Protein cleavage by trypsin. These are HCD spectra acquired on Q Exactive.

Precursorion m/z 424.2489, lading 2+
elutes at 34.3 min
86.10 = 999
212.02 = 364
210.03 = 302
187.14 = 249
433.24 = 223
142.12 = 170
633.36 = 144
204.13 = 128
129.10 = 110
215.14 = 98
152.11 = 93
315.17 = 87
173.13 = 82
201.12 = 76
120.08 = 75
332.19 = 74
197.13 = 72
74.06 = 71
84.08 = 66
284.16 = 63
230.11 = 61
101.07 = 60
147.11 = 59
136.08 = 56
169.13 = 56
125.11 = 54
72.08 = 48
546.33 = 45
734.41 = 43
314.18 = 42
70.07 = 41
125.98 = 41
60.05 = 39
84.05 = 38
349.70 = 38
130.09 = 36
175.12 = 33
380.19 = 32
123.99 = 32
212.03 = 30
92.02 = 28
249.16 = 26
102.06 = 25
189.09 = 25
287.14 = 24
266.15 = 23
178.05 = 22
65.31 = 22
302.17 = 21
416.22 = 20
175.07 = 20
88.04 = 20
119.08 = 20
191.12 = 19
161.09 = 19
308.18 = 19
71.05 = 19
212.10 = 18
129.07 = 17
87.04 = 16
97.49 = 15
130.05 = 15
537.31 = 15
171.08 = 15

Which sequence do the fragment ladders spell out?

At charge 2+, a precursor m/z of 424.2489 gives a neutral mass of 846.483 Da.

The y series is read from the C-terminus and starts from water plus a proton (19.018):
y1 147.11: +128.09 = K
y2 204.13: +57.02 = G
y3 332.19: +128.06 = Q
y4 433.24: +101.05 = T
y5 546.33: +113.09 = L/I
y6 633.36: +87.03 = S
y7 734.41: +101.05 = T
What is left from the last y ion to MH+: 113.08 = L/I

b series, N-terminal end first, starting from the mass of a proton (1.007):
b2 215.14: +214.13 = maybe L/I + T; order not shown
b3 302.17: +87.03 = S

Matched to LTSITQGK, 846.481 Da calc. The steps do not tell L from I, so the letters chosen there are not shown by the ladders.

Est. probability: 99%
Labelled peaks: imm S = 60.05, imm T = 74.06, imm Q-NH3 = 84.05, imm K-NH3 = 84.08, imm L/I = 86.10, imm Q = 101.07, y1-H2O = 129.10, y1-NH3 = 130.09, y1 = 147.11, int TS-CO = 161.09, int TS-H2O = 171.08, int SI-CO = 173.13, a2 = 187.14, int TS = 189.09, b2-H2O = 197.13, int SI = 201.12, y2 = 204.13, int TQ-H2O = 212.10, b2 = 215.14, int TQ = 230.11, b3-H2O = 284.16, int TQG = 287.14, b3 = 302.17, y6-H2O^2 = 308.18, y3-H2O = 314.18, y3-NH3 = 315.17, y3 = 332.19, y4-NH3 = 416.22, y4 = 433.24, y5 = 546.33, y6 = 633.36, y7 = 734.41